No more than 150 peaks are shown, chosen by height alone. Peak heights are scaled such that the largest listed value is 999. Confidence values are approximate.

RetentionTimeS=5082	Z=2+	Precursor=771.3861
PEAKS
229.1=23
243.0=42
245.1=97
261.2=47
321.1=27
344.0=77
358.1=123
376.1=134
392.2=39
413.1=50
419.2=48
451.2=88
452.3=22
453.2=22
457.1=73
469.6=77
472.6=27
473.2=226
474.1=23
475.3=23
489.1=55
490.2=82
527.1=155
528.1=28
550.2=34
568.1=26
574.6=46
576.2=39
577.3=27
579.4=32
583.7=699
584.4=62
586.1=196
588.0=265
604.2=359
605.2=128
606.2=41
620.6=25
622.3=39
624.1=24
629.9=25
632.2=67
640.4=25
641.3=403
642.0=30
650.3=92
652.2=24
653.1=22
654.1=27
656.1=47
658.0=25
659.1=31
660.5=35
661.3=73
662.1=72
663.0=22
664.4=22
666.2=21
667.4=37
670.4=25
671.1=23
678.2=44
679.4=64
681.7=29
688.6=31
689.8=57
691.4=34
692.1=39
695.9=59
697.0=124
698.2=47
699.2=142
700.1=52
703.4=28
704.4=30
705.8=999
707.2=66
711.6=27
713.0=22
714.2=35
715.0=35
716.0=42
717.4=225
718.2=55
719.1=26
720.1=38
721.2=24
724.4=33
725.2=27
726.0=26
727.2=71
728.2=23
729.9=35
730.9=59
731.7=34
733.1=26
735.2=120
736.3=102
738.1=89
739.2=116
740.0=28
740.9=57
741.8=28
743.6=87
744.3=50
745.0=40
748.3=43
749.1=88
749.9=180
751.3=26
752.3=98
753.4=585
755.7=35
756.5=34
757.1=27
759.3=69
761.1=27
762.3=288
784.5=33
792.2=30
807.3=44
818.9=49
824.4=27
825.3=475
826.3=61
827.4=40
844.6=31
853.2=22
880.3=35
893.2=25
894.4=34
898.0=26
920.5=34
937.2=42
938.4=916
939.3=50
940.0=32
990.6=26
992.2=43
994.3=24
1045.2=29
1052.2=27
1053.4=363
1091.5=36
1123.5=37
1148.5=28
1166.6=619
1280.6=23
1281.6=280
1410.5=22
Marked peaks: y(3) at 376.1; y(4) at 489.1; y(5) at 604.2; y(6) at 717.4; y(7) at 880.3; b(1) at 419.2; b(2) at 490.2; b(3) at 605.2; b(5) at 825.3; b(6) at 938.4; b(7) at 1053.4; b(8) at 1166.6; b(9) at 1281.6; b(10) at 1410.5; y(2)-H2O at 243.0; y(3)-H2O at 358.1; y(5)-H2O at 586.1; y(6)-H2O at 699.2; b(2)-NH3 at 473.2; b(5)-H2O at 807.3; b(8)-H2O at 1148.5; precursor-H2O²⁺ at 762.3; b(2)-NH3 M+1 at 474.1; b(3) M+1 at 606.2; y(6)-H2O M+1 at 700.1; y(6) M+1 at 718.2; b(5) M+1 at 826.3; b(6) M+1 at 939.3
Assignment: (tmtpro)-NADGYIDLDEL
Reliability: very strong
Alternative assignments: nothing close
Modified residues: a TMTpro tag on the N-terminus | Chemical formula: C61[13C]7H105N13[15N]2O25 | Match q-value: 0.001 | Source protein: Troponin C, slow skeletal and cardiac muscles (TNNC1, P63316)

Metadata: Organism of origin: Homo sapiens. The study asks how extracellular matrix remodelling in heart failure changes the RNA-binding protein hnRNPC, its localisation to the sarcomeric Z-disk, and alternative splicing. The proteomics part uses hnRNPC immunoprecipitation and TMT-labelled quantitative proteomics. The protease here was trypsin. MS2 spectra: CID, acquired on Orbitrap Fusion Lumos. Fragments were measured at unit resolution, so match them within 0.5 m/z.